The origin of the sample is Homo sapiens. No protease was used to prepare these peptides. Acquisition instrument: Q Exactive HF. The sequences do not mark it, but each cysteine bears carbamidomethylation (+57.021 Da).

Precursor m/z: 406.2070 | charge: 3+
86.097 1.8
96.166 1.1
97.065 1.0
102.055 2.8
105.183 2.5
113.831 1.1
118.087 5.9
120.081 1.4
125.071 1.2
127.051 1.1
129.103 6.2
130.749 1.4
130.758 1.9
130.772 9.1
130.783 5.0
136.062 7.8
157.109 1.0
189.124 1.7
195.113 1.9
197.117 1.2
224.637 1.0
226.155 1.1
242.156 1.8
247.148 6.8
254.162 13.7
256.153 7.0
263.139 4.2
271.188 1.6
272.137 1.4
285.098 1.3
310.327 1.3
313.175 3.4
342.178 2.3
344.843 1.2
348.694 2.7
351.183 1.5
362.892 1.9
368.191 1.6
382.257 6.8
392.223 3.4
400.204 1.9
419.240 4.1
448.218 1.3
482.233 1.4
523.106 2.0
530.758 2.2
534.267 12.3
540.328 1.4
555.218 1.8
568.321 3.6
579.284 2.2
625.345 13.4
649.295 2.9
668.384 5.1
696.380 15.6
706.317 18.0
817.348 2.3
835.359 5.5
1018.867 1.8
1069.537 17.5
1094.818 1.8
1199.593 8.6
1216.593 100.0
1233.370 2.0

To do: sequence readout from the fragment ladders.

Precursor at m/z 406.2070 and 3+, hence neutral mass 1215.599 Da.

The y series goes from the C-terminus, and its starting value is water plus a proton (19.018):
y2 263.139: +244.121 = maybe F + P, or L/I + M; order not shown
y3 419.240: +156.101 = R
y4 534.267: +115.027 = D
y5 649.295: +115.028 = D
y6 706.317: +57.022 = G
y7 835.359: +129.042 = E
Last y ion to whole peptide (MH+): 381.25 = a stretch of undetermined residues

b series, read from the N-terminus, starting from a proton (1.007):
b2 254.162: +253.155 = maybe P + R; order not shown
b3 382.257: +128.095 = K
b 568.321: +186.064 = maybe W, or A + D, or E + G; order not shown

These singly charged ions give only part of the sequence: <gap 253.155>KEGDDR<gap 244.121>.

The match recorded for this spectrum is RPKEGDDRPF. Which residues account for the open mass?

- RP: calculated 253.154, observed 253.155
- PF: calculated 244.121, observed 244.121
The whole peptide comes to 1215.600 Da, against 1215.599 measured.

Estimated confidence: 99%
What each peak is: [(102.055, "immonium E"), (120.081, "immonium F"), (247.148, "b4-H2O^2"), (254.162, "b2"), (256.153, "b4^2"), (263.139, "y2"), (342.178, "b6^2"), (382.257, "b3"), (400.204, "precursor-H2O^3"), (419.240, "y3"), (482.233, "y8^2"), (530.758, "y9^2"), (534.267, "y4"), (540.328, "a5"), (568.321, "b5"), (649.295, "y5"), (706.317, "y6"), (817.348, "y7-H2O"), (835.359, "y7")]